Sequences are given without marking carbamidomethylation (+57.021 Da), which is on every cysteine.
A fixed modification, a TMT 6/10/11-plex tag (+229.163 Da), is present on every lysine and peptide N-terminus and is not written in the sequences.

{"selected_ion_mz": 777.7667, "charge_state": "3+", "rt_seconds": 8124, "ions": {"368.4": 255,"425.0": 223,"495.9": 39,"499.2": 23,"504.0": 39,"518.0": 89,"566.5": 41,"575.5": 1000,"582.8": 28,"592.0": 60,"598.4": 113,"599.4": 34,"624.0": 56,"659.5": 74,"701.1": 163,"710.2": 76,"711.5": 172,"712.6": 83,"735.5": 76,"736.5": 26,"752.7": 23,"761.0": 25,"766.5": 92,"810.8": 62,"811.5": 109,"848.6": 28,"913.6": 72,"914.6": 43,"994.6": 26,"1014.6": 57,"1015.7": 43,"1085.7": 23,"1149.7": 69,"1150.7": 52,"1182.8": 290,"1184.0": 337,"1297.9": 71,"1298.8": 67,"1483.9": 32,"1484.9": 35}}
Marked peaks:
mz,ion
711.5,y(7)
913.6,y(9)
1014.6,y(10)
1085.7,y(11)
1182.8,y(12)
592.0,y(12)(2+)
1297.9,y(13)
1483.9,y(14)
598.4,b(4)
735.5,b(5)
368.4,b(5)(2+)
848.6,b(6)
425.0,b(6)(2+)
518.0,b(7)(2+)
1149.7,b(8)
575.5,b(8)(2+)
624.0,b(9)(2+)
659.5,b(10)(2+)
710.2,b(11)(2+)
701.1,b(11)-H2O(2+)
766.5,b(12)-H2O(2+)
599.4,b(4) isotope
712.6,y(7) isotope
736.5,b(5) isotope
914.6,y(9) isotope
1015.7,y(10) isotope
1150.7,b(8) isotope
1298.8,y(13) isotope
1484.9,y(14) isotope
Ranked matches:
- APTVHLWDPATMAPVAVLGR (confidence 99%)
Modified residues: only the fixed ones
Chemical formula: C104[13C]4H172N27[15N]O27S
Precursor mass error: +0.5 ppm
Explained intensity: 82%
Bond coverage: 9 of 19
Organism: Paratrimastix pyriformis
Observed mass: 2330.278 Da
Order taken from the database: A1-V4, M12-A13, P14-R20

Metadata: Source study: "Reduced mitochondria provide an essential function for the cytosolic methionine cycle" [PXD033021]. The analysed material came from Paratrimastix pyriformis. The peptides result from digestion with trypsin. MS2 spectra: CID, acquired on Orbitrap Fusion. Fragment m/z values are accurate only to about 0.5.